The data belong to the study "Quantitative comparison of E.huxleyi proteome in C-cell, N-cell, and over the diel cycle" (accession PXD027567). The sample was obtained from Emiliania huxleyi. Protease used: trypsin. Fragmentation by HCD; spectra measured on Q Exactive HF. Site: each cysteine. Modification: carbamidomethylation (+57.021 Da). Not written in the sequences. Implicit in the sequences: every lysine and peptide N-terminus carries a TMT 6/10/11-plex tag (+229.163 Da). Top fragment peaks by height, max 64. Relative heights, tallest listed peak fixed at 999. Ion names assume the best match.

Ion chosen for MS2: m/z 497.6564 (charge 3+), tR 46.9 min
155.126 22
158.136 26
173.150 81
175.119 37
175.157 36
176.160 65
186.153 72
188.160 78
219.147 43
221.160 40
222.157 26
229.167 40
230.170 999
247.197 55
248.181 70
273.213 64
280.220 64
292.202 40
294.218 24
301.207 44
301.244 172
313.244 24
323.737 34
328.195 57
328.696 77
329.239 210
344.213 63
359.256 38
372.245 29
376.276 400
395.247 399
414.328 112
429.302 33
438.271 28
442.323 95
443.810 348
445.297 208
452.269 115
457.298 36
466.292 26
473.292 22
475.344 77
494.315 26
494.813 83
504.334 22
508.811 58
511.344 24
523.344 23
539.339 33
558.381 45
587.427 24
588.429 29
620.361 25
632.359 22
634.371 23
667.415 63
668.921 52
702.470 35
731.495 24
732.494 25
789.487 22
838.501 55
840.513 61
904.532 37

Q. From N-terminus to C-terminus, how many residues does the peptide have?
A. A total of 7 residues.

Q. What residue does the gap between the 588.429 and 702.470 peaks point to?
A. That is a gap of 114.041, so it matches asparagine (N) (residue mass 114.043).

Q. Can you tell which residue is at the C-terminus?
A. Lysine, K.

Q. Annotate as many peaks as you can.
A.
376.276: y1 +K
475.344: y2 +V
588.429: y3 +L
702.470: y4 +N
904.532: y6 +SD
587.427: b1 +K
294.218: b1++
789.487: b3 +SD
395.247: b3++
452.269: b4++ +N
508.811: b5++ +L
230.170: cleaved tag

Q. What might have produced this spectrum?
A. KSDNLVK
Confidence: high

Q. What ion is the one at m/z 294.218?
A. Assignment for m/z 294.218: b1++, i.e. the first residue (K), charge 2+.

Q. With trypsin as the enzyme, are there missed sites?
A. 1 missed: after K1.

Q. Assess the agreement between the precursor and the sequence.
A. +2.5 ppm, based on a calculated m/z of 497.6552.

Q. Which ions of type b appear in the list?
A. b1, b3, b4 and b5.